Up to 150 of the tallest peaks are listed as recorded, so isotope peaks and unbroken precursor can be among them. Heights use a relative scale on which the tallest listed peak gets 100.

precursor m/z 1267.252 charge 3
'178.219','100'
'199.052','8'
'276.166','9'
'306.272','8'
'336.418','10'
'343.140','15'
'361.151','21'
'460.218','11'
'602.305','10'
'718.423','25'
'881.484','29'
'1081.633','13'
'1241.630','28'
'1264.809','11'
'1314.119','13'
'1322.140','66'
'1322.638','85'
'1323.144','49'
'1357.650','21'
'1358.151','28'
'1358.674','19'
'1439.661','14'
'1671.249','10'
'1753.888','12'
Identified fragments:
y2 276.166
y5 718.423
y6 881.484
y9 1241.630
y14 1753.888
y23^2 1322.140
y24^2 1357.650
b3 361.151
b4 460.218
b3-18 343.140
y23^2 isotope 1322.638
y23^2 2nd isotope 1323.144
y24^2 isotope 1358.151
ID: SSWVMTC(cam)AYAPSGNFVAC(cam)GGLDNIC(cam)SIYSLK(gg)TR
Confidence in the match: 0.90
Modifications: carbamidomethylation on C7, carbamidomethylation on C18, carbamidomethylation on C25 and a diglycine remnant of ubiquitin on K31 | Formula: C163H251N45O52S4 | Calculated mass: 3798.7263 Da | Backbone bonds with an ion: 9 of 32 | From protein: Guanine nucleotide-binding protein G(I)/G(S)/G(T) subunit beta-2 (GNB2, P62879) | Location: 97-129 | Species: Homo sapiens | Precursor neutral mass: 3798.734 Da

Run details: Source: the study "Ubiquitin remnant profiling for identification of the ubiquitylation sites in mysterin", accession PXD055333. Sample organism: Homo sapiens. Recorded for this sample: strain: HEK293T; material: cells; genotype: mysterin RING finger mutant (H4014N) overexpression; extract: K-ε-GG ubiquitin remnant peptide enrichment. Proteins were cut into peptides with trypsin. The measurements used Orbitrap Fusion Lumos as the mass spectrometer and HCD for fragmentation.